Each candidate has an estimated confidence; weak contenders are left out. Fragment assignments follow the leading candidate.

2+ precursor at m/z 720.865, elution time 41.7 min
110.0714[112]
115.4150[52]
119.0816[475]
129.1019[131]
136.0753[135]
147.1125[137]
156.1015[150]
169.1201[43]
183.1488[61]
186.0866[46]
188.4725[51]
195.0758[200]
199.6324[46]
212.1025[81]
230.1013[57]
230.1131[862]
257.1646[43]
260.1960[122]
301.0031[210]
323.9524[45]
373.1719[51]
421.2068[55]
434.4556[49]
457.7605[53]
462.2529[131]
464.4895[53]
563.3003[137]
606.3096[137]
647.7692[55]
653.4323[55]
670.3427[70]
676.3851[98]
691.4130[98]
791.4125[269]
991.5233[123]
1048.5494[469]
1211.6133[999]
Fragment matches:
mz,ion
147.1125,y1 +K
260.1960,y2 +L
462.2529,y4 +SD
563.3003,y5 +T
676.3851,y6 +L
791.4125,y7 +D
991.5233,y8 +K[Lactyl]
1048.5494,y9 +G
1211.6133,y10 +Y
606.3096,y10^2
670.3427,y11^2 +Q
230.1131,b2 +TQ
129.1019,y1-18
212.1025,b2-18
373.1719,internal GK[Lactyl]D
421.2068,internal YGK[Lactyl]
136.0753,immonium Y
First choice: TQYGK[Lactyl]DLTSDLK
Certainty: probable, 90%
Other possibilities: none
Mods: lactylation on K5
Elemental formula: C62H101N15O24
Explained intensity: 67%
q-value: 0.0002
Protein match: Annexin (LOC113216562, A0A9C6WVB8)
Stretches of unproven order: S9-D10

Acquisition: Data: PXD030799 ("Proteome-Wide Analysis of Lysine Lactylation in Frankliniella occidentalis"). This one is from Frankliniella sp. BIOUG14947-G11. Experimental condition: material: whole insect; extract: anti-lactyllysine immunoaffinity enrichment. Peptides were produced with trypsin as the protease. Fragmentation by HCD; spectra measured on Q Exactive HF.